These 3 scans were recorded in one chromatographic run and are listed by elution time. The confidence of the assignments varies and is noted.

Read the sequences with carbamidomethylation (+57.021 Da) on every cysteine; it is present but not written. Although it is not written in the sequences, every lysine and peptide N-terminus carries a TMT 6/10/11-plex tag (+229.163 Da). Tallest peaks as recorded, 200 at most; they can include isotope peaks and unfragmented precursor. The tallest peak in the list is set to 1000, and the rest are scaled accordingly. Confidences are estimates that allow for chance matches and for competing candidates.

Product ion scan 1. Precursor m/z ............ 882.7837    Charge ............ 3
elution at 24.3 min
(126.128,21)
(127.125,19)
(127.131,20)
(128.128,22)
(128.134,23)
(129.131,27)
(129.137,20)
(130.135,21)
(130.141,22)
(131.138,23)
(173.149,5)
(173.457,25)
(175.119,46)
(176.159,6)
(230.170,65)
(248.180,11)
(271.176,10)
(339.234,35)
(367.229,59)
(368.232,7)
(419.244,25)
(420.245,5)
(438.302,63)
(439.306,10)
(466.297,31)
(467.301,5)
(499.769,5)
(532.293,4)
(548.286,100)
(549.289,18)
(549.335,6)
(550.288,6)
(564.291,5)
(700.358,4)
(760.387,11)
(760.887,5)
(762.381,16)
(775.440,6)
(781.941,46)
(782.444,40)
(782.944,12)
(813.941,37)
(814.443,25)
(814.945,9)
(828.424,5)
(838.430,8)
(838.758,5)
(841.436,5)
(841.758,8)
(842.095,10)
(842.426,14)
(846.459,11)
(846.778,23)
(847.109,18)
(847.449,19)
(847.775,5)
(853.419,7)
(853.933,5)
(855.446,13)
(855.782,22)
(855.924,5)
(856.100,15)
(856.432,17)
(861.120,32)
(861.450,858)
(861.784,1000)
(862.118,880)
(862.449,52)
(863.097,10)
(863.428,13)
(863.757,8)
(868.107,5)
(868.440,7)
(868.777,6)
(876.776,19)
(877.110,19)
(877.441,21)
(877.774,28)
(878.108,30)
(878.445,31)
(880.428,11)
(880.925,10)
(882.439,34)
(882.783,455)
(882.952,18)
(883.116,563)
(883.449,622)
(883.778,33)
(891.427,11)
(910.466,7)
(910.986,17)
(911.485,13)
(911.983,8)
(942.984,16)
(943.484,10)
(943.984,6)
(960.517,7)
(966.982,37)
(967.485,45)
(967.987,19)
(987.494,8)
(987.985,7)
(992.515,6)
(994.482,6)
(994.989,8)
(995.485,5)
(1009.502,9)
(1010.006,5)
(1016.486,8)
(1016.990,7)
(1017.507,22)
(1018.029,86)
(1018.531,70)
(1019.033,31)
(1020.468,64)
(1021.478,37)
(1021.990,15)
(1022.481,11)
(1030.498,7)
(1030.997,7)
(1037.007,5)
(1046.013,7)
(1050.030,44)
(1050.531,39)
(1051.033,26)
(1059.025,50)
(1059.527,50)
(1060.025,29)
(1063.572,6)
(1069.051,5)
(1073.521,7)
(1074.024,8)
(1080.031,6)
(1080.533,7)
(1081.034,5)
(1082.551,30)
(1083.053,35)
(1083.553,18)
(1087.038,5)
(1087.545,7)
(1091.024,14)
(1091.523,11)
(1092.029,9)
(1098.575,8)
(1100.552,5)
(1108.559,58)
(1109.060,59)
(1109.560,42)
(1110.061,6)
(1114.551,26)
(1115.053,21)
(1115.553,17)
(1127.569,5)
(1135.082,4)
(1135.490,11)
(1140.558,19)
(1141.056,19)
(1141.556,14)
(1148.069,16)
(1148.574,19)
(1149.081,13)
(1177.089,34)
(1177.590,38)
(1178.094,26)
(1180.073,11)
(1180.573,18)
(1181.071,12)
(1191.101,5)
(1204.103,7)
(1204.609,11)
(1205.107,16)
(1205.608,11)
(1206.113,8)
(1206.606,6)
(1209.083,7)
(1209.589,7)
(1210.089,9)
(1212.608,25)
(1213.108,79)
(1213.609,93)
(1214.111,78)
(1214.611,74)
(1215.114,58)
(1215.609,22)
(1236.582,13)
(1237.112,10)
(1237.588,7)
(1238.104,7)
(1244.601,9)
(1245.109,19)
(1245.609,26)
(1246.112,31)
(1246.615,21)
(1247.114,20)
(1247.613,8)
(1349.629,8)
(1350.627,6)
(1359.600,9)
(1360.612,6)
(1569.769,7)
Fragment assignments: none
Peptide call: no peptide assigned

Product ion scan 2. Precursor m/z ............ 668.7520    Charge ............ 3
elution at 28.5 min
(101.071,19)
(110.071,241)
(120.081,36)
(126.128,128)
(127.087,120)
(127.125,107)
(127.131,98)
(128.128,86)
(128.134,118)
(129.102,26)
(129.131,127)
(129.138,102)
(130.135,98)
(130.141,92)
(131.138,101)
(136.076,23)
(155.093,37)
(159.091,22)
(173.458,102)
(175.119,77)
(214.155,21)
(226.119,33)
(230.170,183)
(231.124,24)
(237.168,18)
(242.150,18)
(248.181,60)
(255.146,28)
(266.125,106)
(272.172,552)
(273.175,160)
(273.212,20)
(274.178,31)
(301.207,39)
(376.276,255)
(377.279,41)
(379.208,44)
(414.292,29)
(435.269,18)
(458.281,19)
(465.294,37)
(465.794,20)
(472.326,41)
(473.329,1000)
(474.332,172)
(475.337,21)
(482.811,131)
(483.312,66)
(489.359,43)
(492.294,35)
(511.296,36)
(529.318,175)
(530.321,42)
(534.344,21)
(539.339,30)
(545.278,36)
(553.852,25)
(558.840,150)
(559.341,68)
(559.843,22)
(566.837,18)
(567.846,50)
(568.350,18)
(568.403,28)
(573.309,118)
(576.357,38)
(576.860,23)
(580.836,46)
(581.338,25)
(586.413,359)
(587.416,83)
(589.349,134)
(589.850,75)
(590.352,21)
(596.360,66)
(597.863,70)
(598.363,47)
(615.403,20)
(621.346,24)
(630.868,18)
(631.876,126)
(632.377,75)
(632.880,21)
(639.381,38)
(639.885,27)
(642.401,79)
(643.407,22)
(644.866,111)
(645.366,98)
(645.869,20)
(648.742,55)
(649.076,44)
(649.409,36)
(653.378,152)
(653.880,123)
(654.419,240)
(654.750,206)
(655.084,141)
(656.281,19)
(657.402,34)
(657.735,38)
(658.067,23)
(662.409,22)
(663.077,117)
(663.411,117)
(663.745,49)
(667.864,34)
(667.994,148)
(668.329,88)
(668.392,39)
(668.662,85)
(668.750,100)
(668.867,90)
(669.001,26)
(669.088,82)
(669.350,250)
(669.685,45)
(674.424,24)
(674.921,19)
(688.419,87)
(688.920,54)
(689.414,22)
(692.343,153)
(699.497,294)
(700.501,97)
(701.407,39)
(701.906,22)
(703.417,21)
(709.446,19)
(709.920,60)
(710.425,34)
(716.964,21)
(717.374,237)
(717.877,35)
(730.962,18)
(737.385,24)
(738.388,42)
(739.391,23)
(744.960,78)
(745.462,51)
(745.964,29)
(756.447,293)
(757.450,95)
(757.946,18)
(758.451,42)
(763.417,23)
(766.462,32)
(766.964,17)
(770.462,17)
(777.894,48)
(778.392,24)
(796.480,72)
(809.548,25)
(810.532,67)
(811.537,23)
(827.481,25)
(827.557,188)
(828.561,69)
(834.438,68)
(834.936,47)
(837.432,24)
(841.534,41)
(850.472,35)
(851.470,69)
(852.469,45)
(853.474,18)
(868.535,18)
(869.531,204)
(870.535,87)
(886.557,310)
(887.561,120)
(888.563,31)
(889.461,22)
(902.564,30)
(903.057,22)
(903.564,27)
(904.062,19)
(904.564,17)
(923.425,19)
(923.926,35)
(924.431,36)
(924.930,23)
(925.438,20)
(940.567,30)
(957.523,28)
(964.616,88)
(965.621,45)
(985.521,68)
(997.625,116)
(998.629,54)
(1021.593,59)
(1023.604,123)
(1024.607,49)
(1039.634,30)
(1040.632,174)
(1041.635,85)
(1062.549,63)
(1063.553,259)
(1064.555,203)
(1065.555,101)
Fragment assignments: none
Peptide call: no confident match
Part of the spectrum fits: DEAFPPVPQSLGYK, 3+, precursor 669.37. Ions: 376.276 [y1]; 539.339 [y2]; 545.278 [b3]; 596.360 [y3]; 692.343 [b4]; 709.446 [y4]; 796.480 [y5]; 985.521 [b7]; 1021.593 [y7]

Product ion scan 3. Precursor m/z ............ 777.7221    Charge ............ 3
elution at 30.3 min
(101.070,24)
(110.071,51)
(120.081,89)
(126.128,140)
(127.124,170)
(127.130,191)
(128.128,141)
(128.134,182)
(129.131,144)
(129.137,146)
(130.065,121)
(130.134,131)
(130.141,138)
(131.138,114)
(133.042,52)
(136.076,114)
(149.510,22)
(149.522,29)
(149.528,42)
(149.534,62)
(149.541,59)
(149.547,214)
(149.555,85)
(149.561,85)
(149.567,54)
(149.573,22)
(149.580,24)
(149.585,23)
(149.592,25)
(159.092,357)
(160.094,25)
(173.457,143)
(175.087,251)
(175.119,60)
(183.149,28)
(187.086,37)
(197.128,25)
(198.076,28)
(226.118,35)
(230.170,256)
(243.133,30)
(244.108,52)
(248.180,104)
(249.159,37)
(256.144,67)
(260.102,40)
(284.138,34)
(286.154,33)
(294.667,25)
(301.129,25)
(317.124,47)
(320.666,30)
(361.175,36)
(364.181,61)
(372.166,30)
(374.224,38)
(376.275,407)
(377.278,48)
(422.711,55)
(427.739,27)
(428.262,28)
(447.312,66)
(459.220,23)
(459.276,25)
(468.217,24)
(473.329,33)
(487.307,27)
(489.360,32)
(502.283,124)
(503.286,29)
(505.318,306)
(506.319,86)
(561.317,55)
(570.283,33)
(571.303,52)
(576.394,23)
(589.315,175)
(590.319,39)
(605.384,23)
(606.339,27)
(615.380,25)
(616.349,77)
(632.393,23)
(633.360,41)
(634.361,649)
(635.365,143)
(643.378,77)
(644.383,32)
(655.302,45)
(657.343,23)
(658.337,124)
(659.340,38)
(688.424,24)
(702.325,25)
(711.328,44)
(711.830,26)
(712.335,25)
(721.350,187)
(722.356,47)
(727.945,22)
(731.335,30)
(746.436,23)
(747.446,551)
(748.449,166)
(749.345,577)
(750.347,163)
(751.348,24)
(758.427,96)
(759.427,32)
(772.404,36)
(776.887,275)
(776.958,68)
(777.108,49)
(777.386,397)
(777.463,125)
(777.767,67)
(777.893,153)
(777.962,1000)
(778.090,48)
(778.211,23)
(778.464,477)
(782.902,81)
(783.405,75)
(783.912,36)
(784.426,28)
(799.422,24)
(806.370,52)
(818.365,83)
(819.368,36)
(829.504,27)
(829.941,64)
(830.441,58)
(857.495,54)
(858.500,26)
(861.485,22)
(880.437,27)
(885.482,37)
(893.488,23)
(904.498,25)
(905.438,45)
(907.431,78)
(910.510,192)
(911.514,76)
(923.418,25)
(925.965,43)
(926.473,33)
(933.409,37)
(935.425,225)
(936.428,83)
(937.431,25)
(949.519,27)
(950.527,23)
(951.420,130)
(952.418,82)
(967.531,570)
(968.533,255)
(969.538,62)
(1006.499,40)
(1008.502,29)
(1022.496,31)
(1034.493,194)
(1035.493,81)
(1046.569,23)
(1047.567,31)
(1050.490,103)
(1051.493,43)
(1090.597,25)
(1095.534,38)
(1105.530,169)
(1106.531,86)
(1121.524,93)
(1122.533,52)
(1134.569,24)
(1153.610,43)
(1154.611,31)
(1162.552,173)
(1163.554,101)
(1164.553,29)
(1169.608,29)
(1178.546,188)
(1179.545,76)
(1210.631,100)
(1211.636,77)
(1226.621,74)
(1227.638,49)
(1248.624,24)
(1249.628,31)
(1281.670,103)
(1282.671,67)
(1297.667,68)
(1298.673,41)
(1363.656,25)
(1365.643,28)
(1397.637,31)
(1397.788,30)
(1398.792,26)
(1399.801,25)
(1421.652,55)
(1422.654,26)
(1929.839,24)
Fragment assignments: none
Peptide call: no confident match

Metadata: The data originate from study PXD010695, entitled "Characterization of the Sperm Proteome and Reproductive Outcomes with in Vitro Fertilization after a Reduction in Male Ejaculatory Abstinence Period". The sample originates from Homo sapiens. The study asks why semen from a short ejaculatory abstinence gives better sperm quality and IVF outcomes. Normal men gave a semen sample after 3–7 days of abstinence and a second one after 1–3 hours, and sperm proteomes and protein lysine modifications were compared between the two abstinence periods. Experimental condition: material: sperm from semen; clinical group: normal. Digestion enzyme: trypsin. MS instrument: Orbitrap Fusion | fragmentation: HCD.